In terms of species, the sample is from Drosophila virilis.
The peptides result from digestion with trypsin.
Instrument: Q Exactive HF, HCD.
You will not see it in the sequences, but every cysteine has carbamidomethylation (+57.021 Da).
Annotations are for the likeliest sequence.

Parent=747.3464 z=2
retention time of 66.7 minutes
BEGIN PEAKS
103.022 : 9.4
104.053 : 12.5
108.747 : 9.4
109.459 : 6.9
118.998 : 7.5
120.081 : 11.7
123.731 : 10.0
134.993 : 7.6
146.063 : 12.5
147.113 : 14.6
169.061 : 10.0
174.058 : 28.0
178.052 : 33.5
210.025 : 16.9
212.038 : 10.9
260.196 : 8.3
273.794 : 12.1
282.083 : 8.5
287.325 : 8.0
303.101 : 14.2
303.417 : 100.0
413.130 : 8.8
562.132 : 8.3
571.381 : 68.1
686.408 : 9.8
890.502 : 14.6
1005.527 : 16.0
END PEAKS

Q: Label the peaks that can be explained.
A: 104.053 = immonium M | 120.081 = immonium F | 146.063 = a1 | 147.113 = y1 | 174.058 = b1 | 260.196 = y2 | 303.101 = b2 | 571.381 = y5 | 686.408 = y6 | 890.502 = y8 | 1005.527 = y9

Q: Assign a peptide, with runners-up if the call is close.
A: (ac)-MEGEDGFDPTLLK
Match confidence: 0.99

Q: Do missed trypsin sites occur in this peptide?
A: No.

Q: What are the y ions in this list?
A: y1, y2, y5, y6, y8 and y9.

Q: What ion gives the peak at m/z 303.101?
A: Assignment for m/z 303.101: b2, i.e. the first 2 residues (ME), charge 1+.

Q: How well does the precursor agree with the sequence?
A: Theoretical m/z = 747.3451, thus error = +1.8 ppm.